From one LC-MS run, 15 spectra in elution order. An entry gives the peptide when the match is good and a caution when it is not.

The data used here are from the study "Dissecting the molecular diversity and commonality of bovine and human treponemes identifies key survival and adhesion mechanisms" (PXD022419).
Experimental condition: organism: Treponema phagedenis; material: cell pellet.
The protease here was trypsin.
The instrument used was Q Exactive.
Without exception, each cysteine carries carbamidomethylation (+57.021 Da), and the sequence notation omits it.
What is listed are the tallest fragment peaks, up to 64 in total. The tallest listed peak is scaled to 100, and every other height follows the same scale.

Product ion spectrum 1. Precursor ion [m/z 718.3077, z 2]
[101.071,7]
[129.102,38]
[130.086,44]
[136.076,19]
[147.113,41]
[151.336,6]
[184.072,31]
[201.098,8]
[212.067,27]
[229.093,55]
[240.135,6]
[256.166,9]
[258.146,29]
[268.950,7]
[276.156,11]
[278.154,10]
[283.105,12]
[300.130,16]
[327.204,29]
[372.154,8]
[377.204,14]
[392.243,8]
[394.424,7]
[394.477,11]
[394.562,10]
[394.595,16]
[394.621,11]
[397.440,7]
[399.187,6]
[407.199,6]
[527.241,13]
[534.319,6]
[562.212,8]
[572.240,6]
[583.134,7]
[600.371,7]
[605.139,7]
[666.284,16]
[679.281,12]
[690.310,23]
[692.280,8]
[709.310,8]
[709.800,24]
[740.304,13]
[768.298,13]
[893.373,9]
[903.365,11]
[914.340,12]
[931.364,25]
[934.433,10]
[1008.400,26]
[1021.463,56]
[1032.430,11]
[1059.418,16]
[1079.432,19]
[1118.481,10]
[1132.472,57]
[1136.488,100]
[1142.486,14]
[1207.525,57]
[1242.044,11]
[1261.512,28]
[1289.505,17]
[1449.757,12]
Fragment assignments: no ion series assigned
Top hit: none found

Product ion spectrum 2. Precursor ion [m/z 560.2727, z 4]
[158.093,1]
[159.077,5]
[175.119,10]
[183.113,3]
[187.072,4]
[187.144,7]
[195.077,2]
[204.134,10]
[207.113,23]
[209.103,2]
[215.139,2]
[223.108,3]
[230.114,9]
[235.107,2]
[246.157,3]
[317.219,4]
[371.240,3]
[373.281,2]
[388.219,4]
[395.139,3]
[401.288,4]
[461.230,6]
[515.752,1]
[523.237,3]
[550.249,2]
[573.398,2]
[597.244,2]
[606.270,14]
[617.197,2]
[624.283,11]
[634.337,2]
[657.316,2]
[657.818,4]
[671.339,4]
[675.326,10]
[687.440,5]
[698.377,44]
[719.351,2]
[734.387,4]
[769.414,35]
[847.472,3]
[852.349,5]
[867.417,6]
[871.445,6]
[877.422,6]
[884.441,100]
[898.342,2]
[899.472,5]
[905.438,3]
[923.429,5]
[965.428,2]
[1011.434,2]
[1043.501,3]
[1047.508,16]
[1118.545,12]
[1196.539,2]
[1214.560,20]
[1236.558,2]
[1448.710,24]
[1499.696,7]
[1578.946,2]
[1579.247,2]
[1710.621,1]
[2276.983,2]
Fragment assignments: 204.134 -> y2; 317.219 -> y3; 523.237 -> b4; 606.270 -> b5-18; 624.283 -> b5; 657.316 -> y13^2+; 657.818 -> y13^2+ iso1; 719.351 -> b6-18; 734.387 -> y7; 871.445 -> y8; 923.429 -> b8; 1043.501 -> y10; 1196.539 -> y12-18; 1214.560 -> y12; 1499.696 -> y15
Top hit: KCYATIGEVGNGDHMNTALGK via the M+2 peak - very high

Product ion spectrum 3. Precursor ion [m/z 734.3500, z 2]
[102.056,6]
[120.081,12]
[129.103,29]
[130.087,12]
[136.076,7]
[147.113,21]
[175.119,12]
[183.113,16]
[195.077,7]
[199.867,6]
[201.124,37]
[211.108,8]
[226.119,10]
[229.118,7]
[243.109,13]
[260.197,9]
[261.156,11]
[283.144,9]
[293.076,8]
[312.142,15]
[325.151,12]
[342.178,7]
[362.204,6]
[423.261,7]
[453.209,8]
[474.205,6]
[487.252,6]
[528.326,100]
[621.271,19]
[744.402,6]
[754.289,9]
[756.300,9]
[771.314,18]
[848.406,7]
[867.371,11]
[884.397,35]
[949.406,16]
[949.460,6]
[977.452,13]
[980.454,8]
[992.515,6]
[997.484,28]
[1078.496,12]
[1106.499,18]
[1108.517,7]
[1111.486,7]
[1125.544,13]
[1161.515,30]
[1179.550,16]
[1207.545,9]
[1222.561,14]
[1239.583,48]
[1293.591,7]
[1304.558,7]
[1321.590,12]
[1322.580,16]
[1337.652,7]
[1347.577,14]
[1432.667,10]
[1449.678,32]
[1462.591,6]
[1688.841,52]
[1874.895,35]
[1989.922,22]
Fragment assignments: 102.056 -> a1; 129.103 -> y1-18; 130.087 -> y1-17; 147.113 -> y1; 201.124 -> a2; 211.108 -> b2-18; 229.118 -> b2; 261.156 -> y2; 325.151 -> b3-18; 342.178 -> int. VNQ; 362.204 -> y3; 453.209 -> b4-18; 754.289 -> y6-17; 771.314 -> y6; 867.371 -> y7-17; 884.397 -> y7; 949.460 -> a8; 977.452 -> b8; 980.454 -> y8-17; 997.484 -> y8; 1106.499 -> b9; 1108.517 -> y9-17; 1125.544 -> y9; 1179.550 -> a10; 1207.545 -> b10; 1222.561 -> y10-17; 1239.583 -> y10; 1293.591 -> a11; 1304.558 -> b11-17; 1321.590 -> b11
Top hit: EVNQLIEEETNK, carrying a sodium ion in place of a proton (+21.982 Da) at an undetermined site - high

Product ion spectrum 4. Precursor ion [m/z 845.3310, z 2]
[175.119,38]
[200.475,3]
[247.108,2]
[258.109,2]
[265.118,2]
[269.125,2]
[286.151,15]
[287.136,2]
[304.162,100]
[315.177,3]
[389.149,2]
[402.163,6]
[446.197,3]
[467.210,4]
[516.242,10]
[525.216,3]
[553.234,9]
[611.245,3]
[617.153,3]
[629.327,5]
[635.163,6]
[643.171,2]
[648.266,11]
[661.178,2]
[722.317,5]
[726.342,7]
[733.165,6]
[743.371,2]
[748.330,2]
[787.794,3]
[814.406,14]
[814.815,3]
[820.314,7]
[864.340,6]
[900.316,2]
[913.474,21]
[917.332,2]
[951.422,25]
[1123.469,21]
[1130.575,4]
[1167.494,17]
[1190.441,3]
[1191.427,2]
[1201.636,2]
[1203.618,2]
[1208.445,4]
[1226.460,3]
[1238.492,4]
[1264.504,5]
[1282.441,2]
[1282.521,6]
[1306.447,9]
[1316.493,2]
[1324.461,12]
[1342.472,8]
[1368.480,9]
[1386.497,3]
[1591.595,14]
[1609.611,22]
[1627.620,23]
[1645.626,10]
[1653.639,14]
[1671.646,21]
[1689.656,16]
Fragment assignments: 175.119 -> y1; 265.118 -> a2; 286.151 -> y2-18; 287.136 -> y2-17; 304.162 -> y2; 402.163 -> y3-17; 516.242 -> y4; 525.216 -> y9-17^2+; 629.327 -> y5; 726.342 -> y6-17; 743.371 -> y6; 814.406 -> y7; 913.474 -> y8; 1167.494 -> y10; 1264.504 -> y11-18; 1282.521 -> y11; 1368.480 -> b12-18; 1386.497 -> b12; 1689.656 -> parent
Top hit: EYDDTDVANLPDER + a calcium ion in place of two protons (+37.947 Da) (site open) - high

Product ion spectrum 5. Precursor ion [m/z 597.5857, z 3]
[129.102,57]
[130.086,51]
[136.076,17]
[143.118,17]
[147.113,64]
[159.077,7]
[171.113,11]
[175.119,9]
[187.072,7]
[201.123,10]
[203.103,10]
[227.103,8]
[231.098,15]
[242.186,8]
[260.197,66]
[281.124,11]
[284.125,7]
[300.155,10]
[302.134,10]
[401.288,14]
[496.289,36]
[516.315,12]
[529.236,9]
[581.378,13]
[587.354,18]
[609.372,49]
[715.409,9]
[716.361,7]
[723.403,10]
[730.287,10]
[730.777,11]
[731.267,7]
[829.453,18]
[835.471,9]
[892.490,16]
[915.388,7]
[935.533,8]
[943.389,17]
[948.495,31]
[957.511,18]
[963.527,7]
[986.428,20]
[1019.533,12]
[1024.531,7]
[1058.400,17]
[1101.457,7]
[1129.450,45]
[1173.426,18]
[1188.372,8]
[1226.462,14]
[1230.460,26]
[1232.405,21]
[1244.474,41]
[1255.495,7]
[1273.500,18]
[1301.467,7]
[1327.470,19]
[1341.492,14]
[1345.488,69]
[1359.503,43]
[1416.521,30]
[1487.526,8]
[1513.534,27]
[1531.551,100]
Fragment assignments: 129.102 -> y1-18; 130.086 -> y1-17; 147.113 -> y1; 159.077 -> a2; 187.072 -> b2; 242.186 -> y2-18; 260.197 -> y2; 300.155 -> b3; 1058.400 -> y10; 1101.457 -> a11; 1129.450 -> b11; 1226.462 -> b12-18; 1244.474 -> b12; 1341.492 -> b13-18; 1359.503 -> b13; 1416.521 -> b14; 1513.534 -> b15-18; 1531.551 -> b15
Top hit: ADIAQSFATADDDGDIK with a calcium ion in place of two protons (+37.947 Da); the site is not settled - high

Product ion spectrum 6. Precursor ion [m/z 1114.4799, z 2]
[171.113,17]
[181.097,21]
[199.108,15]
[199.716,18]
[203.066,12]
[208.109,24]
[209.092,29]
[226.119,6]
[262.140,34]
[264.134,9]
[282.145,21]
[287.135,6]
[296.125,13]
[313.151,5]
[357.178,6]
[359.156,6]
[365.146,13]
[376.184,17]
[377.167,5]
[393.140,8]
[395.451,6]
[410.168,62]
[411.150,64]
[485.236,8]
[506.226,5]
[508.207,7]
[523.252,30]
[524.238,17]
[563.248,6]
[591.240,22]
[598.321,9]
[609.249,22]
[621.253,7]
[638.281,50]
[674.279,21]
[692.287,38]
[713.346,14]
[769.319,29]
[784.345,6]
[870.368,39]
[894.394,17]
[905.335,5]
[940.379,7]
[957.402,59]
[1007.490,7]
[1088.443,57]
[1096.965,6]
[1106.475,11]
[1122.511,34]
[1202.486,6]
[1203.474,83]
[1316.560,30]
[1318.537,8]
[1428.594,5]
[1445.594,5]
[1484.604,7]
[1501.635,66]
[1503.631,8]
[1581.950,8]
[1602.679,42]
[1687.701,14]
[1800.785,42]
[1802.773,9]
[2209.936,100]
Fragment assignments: 171.113 -> int. PT-28; 181.097 -> int. PT-18; 199.108 -> int. PT; 203.066 -> int. SD; 208.109 -> b2-18; 209.092 -> b2-17; 226.119 -> b2; 262.140 -> y2; 287.135 -> int. TGQ; 296.125 -> b3-17; 313.151 -> b3; 357.178 -> int. QID; 359.156 -> y3-17; 376.184 -> y3; 410.168 -> b4-18; 411.150 -> b4-17; 485.236 -> int. PTTGQ; 506.226 -> y4-17; 508.207 -> b5-17; 523.252 -> y4; 598.321 -> int. PTTGQI; 609.249 -> b6-17; 621.253 -> y5-17; 638.281 -> y5; 769.319 -> y6; 784.345 -> b8; 870.368 -> y7; 894.394 -> b9-18; 940.379 -> y8-17; 957.402 -> y8; 1007.490 -> b10-18; 1088.443 -> y9; 1122.511 -> b11-18; 1203.474 -> y10; 1316.560 -> y11; 1484.604 -> y13-17; 1501.635 -> y13; 1602.679 -> y14; 1687.701 -> b16-18; 1800.785 -> y16
Top hit: QPSDPTTGQIDMSTMN[Deamidated]FNDK - moderate or QPSDPTTGQIDMSTMNFN[Deamidated]DK - very low

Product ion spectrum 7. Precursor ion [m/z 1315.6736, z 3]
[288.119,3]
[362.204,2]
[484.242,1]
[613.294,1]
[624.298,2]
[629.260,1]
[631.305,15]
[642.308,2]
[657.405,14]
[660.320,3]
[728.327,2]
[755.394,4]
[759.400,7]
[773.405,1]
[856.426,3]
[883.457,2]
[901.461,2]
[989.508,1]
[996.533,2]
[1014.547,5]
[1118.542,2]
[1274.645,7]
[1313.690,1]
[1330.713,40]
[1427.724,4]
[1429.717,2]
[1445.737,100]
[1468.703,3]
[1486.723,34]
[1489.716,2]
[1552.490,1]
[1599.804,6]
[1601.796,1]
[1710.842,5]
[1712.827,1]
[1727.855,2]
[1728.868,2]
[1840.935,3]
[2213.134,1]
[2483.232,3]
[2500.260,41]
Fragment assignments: 362.204 -> y3; 613.294 -> y6-18; 629.260 -> int. PDGVEM; 631.305 -> y6; 759.400 -> y7; 989.508 -> y9; 1118.542 -> y10; 1274.645 -> y12; 1468.703 -> y14-18; 1486.723 -> y14; 1599.804 -> y15; 1710.842 -> y16-17; 1727.855 -> y16; 1728.868 -> y16 iso1; 1840.935 -> y17; 2213.134 -> y21
Top hit: LSGYRPQFYFRTTDITGTIQLPDGVEMVKPGDNTK - high

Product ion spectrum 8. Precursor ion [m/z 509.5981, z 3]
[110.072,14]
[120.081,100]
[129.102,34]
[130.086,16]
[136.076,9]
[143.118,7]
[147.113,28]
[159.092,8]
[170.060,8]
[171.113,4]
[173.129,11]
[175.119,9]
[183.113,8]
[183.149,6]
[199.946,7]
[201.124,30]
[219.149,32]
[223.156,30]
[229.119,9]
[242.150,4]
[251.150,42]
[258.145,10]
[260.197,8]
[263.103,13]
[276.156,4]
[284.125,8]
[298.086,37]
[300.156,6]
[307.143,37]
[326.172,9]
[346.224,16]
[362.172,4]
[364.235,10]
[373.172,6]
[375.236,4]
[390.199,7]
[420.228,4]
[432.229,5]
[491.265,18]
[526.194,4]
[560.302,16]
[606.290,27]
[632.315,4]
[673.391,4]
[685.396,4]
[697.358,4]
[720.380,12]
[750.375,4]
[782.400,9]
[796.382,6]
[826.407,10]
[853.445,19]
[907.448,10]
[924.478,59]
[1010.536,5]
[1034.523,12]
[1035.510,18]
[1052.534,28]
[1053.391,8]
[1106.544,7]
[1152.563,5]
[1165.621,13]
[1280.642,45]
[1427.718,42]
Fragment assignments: no ion series assigned
Top hit: no confident match

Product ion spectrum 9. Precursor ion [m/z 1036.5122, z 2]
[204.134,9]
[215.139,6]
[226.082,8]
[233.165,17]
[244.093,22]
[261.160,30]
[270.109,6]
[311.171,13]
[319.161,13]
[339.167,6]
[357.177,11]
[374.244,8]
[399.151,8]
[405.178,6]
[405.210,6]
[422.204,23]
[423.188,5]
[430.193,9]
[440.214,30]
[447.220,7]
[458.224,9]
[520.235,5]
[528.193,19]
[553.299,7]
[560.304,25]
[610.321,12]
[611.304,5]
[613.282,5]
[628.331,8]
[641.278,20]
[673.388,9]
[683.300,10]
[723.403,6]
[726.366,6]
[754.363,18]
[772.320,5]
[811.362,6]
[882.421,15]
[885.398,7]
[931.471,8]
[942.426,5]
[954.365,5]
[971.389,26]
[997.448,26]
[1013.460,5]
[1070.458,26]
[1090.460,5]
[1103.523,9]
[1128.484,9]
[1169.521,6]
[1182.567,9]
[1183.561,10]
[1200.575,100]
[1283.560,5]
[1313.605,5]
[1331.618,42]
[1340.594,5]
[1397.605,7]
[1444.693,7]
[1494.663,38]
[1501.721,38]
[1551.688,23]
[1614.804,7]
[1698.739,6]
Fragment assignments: 204.134 -> y2; 215.139 -> int. IT; 226.082 -> b2-18; 244.093 -> b2; 270.109 -> int. PGD; 319.161 -> y3; 339.167 -> b3-18; 357.177 -> b3; 399.151 -> int. PGDE; 430.193 -> y4-17; 440.214 -> b4-18; 447.220 -> y4; 458.224 -> b4; 528.193 -> int. PGDEE; 553.299 -> b5-18; 560.304 -> y5; 610.321 -> b6-18; 611.304 -> b6-17; 628.331 -> b6; 641.278 -> int. PGDEEI; 673.388 -> y6; 723.403 -> b7-18; 931.471 -> y8; 1103.523 -> y10; 1182.567 -> y11-18; 1183.561 -> y11-18 iso1; 1200.575 -> y11; 1313.605 -> y12-18; 1331.618 -> y12; 1444.693 -> y13; 1501.721 -> y14; 1614.804 -> y15
Top hit: ENITIGIMPGDEEILQN[Deamidated]GK - very high

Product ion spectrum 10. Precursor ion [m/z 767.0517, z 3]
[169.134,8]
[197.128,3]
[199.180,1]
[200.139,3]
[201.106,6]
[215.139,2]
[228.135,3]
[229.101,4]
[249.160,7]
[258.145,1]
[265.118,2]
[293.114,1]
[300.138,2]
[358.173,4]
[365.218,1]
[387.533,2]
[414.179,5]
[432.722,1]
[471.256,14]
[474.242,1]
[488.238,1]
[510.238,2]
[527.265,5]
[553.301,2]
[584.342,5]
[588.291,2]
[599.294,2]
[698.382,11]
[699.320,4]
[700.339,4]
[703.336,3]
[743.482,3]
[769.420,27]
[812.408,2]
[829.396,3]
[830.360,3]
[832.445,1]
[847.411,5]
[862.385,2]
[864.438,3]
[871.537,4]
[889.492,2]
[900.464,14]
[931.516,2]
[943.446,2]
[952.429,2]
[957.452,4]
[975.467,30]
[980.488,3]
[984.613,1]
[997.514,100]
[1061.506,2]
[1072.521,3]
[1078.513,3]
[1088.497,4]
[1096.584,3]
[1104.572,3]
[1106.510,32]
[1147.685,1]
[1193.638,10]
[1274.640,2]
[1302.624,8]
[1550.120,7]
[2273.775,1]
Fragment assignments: 169.134 -> int. PV-28; 197.128 -> int. PV; 200.139 -> int. NI-28; 201.106 -> int. MP-28; 228.135 -> int. NI; 229.101 -> int. MP; 249.160 -> a2; 300.138 -> int. PMA; 358.173 -> y4; 414.179 -> int. PMAN; 471.256 -> y5; 488.238 -> b9^2+; 527.265 -> int. PMANI; 584.342 -> y6; 599.294 -> b6; 698.382 -> y7; 700.339 -> b7; 769.420 -> y8; 829.396 -> b8-18; 847.411 -> b8; 900.464 -> y9; 957.452 -> b9-18; 975.467 -> b9; 980.488 -> y10-17; 997.514 -> y10; 1078.513 -> a10; 1088.497 -> b10-18; 1096.584 -> y11; 1106.510 -> b10; 1193.638 -> y12; 1274.640 -> a12; 1302.624 -> b12
Top hit: YLGGAHTFQMPVPMANIIN[Ammonia-loss]GGK - moderate

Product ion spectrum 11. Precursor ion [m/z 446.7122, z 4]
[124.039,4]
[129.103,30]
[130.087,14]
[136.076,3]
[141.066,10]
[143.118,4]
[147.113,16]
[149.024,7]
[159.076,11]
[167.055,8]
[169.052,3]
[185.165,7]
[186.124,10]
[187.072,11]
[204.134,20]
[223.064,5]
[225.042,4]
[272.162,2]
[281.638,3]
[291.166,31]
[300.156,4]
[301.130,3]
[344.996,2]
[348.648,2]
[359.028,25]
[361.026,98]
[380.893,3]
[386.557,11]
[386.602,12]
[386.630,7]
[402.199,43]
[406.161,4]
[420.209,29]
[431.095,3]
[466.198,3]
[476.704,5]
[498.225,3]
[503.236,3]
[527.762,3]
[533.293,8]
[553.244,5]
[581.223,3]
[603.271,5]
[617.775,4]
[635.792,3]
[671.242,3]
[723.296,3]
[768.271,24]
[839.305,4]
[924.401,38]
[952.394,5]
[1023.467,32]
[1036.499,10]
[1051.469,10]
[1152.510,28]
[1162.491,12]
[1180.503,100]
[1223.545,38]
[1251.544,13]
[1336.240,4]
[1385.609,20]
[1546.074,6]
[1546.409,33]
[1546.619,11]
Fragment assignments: 129.103 -> y1-18; 130.087 -> y1-17; 147.113 -> y1; 159.076 -> a2; 186.124 -> y2-18; 187.072 -> b2; 204.134 -> y2; 272.162 -> a3; 291.166 -> y3; 300.156 -> b3; 402.199 -> y4-18; 420.209 -> y4; 533.293 -> y5; 635.792 -> y12^2+; 768.271 -> b7; 839.305 -> b8; 924.401 -> a9; 952.394 -> b9; 1023.467 -> a10; 1051.469 -> b10; 1152.510 -> y11-17; 1162.491 -> b11-18; 1180.503 -> b11; 1223.545 -> a12; 1251.544 -> b12; 1385.609 -> y13
Top hit: GELVDTDALVEALESGK + a calcium ion in place of two protons (+37.947 Da) (site open) - high

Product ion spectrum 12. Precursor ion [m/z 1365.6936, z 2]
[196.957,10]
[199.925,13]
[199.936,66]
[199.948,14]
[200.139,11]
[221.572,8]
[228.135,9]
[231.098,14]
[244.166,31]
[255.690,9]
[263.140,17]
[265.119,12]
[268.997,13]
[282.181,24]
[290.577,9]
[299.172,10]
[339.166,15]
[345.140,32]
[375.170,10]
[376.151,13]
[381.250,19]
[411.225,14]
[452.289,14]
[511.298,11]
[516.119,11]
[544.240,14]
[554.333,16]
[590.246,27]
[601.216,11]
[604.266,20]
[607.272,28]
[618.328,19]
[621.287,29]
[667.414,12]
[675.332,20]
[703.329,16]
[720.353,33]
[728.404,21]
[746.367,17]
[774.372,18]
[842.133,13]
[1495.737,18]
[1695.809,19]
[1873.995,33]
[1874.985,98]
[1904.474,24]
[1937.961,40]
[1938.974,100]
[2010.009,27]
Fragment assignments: 244.166 -> y2; 263.140 -> b2; 282.181 -> int. IAP; 299.172 -> int. NIA; 345.140 -> int. TEN; 375.170 -> int. M[Oxidation]QV; 381.250 -> int. PALV; 554.333 -> y5-64; 590.246 -> b5-17; 607.272 -> b5; 618.328 -> y5; 667.414 -> y6-64; 703.329 -> b6-17; 720.353 -> b6; 774.372 -> b7-17; 1874.985 -> y17-64; 1938.974 -> y17; 2010.009 -> y18
Top hit: VYTENIAPALVEEFGYTTIM[Oxidation]QVPK via the M+1 peak - high

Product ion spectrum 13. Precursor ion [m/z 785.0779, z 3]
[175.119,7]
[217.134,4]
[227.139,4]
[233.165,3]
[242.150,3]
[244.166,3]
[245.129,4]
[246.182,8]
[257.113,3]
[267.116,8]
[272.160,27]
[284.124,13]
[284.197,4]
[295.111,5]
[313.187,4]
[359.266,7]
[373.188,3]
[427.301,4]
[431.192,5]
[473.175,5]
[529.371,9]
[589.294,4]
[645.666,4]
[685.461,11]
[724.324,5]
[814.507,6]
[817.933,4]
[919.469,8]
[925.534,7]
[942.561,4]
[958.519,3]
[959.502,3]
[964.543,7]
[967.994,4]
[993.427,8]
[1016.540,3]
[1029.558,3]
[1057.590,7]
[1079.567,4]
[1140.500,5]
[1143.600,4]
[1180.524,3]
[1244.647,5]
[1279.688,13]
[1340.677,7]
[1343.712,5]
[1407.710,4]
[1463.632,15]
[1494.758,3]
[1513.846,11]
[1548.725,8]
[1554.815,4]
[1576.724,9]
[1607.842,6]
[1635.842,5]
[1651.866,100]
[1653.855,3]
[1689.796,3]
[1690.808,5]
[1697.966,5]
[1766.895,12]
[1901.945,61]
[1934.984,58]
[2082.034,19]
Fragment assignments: 217.134 -> int. FP-28; 244.166 -> a3; 245.129 -> int. FP; 246.182 -> y2; 272.160 -> b3; 284.124 -> int. PAD; 284.197 -> int. GLL; 359.266 -> y3; 373.188 -> int. PFQ; 431.192 -> int. FPAD; 529.371 -> y5; 685.461 -> y7; 814.507 -> y8; 919.469 -> y17^2+; 925.534 -> y9-17; 942.561 -> y9; 967.994 -> y18^2+; 1079.567 -> y10; 1279.688 -> y12; 1554.815 -> y14; 1651.866 -> y15; 1766.895 -> y16; 1934.984 -> y18; 2082.034 -> y19
Top hit: TGIFPADPFQSLDQEGVGLLVK and a sodium ion in place of a proton (+21.982 Da), position not fixed by the fragments - high

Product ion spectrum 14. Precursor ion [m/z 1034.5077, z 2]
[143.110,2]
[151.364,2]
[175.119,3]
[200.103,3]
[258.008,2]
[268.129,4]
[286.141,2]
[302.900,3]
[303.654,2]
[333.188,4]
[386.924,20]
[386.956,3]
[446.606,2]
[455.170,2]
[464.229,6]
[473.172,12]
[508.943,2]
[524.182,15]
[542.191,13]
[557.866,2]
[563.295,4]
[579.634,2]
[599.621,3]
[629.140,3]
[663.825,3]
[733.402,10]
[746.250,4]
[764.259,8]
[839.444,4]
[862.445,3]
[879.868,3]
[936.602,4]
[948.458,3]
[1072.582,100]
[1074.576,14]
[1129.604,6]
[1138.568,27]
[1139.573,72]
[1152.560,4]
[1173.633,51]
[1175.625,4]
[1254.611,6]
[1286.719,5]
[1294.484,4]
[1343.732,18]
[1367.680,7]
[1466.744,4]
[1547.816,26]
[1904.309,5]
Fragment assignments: 175.119 -> y1; 333.188 -> y3; 464.229 -> y4; 563.295 -> y5; 733.402 -> y7; 862.445 -> y8; 1072.582 -> y10; 1173.633 -> y11; 1286.719 -> y12; 1343.732 -> y13
Top hit: CIDTSM[Oxidation]GLTPLEGLVMGTR via the M+1 peak - very high

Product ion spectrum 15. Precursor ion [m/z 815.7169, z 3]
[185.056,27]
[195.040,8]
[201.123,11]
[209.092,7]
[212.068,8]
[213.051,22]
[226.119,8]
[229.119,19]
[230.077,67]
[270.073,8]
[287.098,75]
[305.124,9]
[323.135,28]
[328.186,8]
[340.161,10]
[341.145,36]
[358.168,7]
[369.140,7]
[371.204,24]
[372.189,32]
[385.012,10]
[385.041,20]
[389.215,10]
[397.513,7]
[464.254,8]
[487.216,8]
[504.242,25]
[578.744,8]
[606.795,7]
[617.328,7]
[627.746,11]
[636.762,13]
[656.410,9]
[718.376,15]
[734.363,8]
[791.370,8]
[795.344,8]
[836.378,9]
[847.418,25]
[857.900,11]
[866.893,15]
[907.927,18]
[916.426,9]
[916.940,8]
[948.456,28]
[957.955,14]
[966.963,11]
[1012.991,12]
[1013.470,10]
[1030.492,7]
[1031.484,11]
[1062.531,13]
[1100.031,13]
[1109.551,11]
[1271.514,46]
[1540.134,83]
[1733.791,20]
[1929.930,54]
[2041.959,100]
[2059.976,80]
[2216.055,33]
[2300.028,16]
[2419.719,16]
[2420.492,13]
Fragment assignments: 201.123 -> int. VE-28; 212.068 -> b2-18; 213.051 -> b2-17; 229.119 -> int. VE; 230.077 -> b2; 270.073 -> b3-17; 287.098 -> b3; 328.186 -> int. VEV; 369.140 -> b4-17; 371.204 -> y3-18; 372.189 -> y3-17; 389.215 -> y3; 487.216 -> y4-17; 504.242 -> y4; 617.328 -> y5; 718.376 -> y6; 847.418 -> y7; 857.900 -> y14-18^2+; 866.893 -> y14^2+; 907.927 -> y15-17^2+; 916.426 -> y15^2+; 948.456 -> y8; 1030.492 -> y17^2+; 1100.031 -> y19-17^2+; 1271.514 -> b11; 2041.959 -> y17-18; 2059.976 -> y17; 2216.055 -> y19
Top hit: DNGVEVVYLEDLITETLDQNK plus a calcium ion in place of two protons (+37.947 Da), site not determined - high